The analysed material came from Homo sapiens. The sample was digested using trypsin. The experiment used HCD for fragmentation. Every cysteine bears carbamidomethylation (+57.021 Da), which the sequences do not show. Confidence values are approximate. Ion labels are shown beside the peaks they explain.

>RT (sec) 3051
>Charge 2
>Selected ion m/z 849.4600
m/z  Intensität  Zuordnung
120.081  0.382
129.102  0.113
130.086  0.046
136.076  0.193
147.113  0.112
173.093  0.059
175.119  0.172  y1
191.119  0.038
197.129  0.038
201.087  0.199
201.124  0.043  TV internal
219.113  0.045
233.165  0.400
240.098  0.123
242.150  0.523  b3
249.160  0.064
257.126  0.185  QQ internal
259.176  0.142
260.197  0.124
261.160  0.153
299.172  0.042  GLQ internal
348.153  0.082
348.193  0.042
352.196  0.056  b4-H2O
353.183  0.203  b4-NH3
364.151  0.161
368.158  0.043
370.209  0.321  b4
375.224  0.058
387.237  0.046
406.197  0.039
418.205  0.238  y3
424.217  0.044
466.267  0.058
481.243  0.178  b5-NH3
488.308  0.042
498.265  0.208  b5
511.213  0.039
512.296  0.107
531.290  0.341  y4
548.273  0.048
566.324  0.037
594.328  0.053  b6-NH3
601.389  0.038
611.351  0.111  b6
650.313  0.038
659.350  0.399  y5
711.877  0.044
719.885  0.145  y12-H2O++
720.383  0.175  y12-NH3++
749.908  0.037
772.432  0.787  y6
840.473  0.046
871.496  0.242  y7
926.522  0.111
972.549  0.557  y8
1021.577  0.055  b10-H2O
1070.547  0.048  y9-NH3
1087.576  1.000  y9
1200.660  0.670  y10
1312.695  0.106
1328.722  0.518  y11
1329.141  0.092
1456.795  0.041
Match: AGLQQLDTVLQLNER (0.90)
Modified residues: none | Calculated mass: 1696.9108 Da | Mass error: -3.1 ppm | Matched intensity: 67% | Cleavages seen: 11 of 14 | Taxon: Homo sapiens | Residues whose order the peaks leave open: A1-L3, N13-E14